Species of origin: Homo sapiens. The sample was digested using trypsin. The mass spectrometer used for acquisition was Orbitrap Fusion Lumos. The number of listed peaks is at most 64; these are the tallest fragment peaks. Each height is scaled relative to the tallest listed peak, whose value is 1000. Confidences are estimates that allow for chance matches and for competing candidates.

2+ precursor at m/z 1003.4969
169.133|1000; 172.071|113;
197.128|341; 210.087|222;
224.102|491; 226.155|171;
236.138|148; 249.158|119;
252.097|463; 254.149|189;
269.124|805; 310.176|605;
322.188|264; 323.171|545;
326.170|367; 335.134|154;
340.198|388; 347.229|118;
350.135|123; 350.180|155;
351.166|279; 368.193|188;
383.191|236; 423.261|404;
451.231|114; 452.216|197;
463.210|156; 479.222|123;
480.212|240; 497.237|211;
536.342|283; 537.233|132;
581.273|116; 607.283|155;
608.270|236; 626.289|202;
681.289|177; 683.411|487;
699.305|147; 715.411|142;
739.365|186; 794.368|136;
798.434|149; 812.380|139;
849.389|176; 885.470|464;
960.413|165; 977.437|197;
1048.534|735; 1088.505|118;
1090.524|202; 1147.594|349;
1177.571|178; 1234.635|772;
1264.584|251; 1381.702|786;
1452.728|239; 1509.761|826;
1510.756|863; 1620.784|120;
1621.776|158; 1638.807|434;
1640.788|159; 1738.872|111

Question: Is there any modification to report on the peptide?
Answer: The answer is no.

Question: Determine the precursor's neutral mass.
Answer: Mass (neutral) 2004.979 Da, computed as (m/z − 1.00728) × 2.

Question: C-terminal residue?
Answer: It is lysine (K).

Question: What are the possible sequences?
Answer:
* NGPVEGAFSVYSDFLLYK 0.99

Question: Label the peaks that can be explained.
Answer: 169.133 is int. PV-CO | 1510.756 is y13 isotope | 1509.761 is y13 | 269.124 is b3 | 1381.702 is y11 | 1234.635 is y10 | 1048.534 is y8 | 310.176 is y2 | 683.411 is y5 | 885.470 is y7 | 252.097 is b3-NH3 | 1638.807 is y14 | 423.261 is y3 | 340.198 is a4 | 326.170 is int. PVE | 1147.594 is y9 | 197.128 is int. PV | 536.342 is y4 | 351.166 is b4-NH3 | 480.212 is b5-NH3 | 1452.728 is y12 | 608.270 is b7-NH3 | 383.191 is int. GPVE | 497.237 is b5 | 254.149 is int. GPV | 368.193 is b4 | 1621.776 is y14-NH3 | 350.180 is b4-H2O | 607.283 is b7-H2O | 798.434 is y6 | 537.233 is b6-NH3 | 350.135 is int. SDF | 479.222 is b5-H2O | 1620.784 is y14-H2O | 172.071 is b2

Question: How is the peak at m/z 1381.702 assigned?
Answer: The annotation at m/z 1381.702 is y11, which stands for the last 11 residues (FSVYSDFLLYK), charge 1+.

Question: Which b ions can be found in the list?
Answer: b2, b3, b4 and b5.

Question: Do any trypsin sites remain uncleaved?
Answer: None were missed.

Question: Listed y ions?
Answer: y2, y3, y4, y5, y6, y7, y8, y9, y10, y11, y12, y13 and y14.